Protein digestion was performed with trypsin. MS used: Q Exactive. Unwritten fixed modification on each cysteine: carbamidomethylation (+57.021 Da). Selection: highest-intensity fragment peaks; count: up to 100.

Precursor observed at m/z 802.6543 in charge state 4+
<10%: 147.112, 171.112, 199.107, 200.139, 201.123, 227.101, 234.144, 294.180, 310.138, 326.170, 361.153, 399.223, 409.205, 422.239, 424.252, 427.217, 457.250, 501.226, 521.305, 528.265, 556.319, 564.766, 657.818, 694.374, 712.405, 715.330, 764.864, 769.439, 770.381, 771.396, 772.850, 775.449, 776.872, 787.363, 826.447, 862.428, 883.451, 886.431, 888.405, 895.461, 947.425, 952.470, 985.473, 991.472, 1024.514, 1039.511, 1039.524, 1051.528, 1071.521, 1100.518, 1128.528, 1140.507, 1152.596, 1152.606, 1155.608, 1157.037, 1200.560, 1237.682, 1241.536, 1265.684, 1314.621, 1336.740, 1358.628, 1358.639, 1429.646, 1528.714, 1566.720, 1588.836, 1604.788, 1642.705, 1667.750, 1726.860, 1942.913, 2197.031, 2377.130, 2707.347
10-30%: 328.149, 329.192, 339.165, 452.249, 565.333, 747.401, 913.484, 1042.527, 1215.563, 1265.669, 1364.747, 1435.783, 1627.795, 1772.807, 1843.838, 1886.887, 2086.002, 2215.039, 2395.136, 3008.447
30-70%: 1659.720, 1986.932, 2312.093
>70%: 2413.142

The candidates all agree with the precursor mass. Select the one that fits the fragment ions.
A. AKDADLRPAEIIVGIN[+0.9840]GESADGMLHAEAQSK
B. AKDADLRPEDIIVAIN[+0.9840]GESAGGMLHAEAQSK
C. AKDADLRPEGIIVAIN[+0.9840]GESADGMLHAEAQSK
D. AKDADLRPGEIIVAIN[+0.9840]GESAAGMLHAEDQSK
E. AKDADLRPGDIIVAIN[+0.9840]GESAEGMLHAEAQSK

The answer is E, AKDADLRPGDIIVAIN[+0.9840]GESAEGMLHAEAQSK.

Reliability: 0.98
Interpreted peaks: y1 147.112; b2 200.139; y2 234.144; b5 501.226; y7 770.381; y15 2+ 772.850; y8 883.451; b10 1039.511; y10 1071.521; b11 1152.596; y11 1200.560; a12 1237.682; b12 1265.684; y13 1358.639; b13 1364.747; b14 1435.783; y16-NH3 1642.705; y16 1659.720; y17 1772.807; y18 1843.838; y19 1942.913; y26 2707.347; y29 3008.447